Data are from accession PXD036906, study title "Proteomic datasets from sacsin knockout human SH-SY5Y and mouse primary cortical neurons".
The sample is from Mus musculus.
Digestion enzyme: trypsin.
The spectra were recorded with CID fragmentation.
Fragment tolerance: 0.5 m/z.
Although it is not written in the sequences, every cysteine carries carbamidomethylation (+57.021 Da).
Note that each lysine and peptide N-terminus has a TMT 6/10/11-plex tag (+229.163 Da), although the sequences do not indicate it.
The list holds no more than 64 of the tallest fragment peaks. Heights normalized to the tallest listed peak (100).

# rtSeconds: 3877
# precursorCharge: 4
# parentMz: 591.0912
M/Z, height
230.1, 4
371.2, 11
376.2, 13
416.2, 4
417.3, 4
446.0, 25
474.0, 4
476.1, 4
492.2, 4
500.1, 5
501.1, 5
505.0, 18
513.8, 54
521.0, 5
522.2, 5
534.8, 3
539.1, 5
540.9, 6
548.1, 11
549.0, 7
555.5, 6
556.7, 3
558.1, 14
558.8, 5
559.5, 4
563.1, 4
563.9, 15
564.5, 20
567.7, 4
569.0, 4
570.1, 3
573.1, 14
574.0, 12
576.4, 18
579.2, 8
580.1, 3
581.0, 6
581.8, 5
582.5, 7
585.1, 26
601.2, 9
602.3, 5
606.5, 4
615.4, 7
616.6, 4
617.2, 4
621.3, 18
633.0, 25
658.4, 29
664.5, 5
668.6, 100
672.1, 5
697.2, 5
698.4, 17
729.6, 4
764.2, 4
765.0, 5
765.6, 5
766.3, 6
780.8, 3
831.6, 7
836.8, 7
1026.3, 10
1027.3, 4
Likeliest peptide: VRPGSVLAAALAPQEATEPVR (confident, 99%)
Modified residues: only the fixed ones
Molecular formula: C101[13C]4H178N29[15N]O31
Mass error: -0.9 ppm
Backbone bonds with an ion: 6 of 20
Protein: G protein-regulated inducer of neurite outgrowth 1 (Gprin1, Q3UNH4)
Residues the ladder does not order: V1-P3, G4-A10, P13-A16, T17-E18, P19-R21
Identified fragments:
ion	m/z
y3	371.2
y9++	513.8
b10++	576.4
b3	582.5
y5	601.2
b4-H2O	621.3
b11++	633.0
b12++	668.6
a5	698.4
y9	1026.3
y9 isotope	1027.3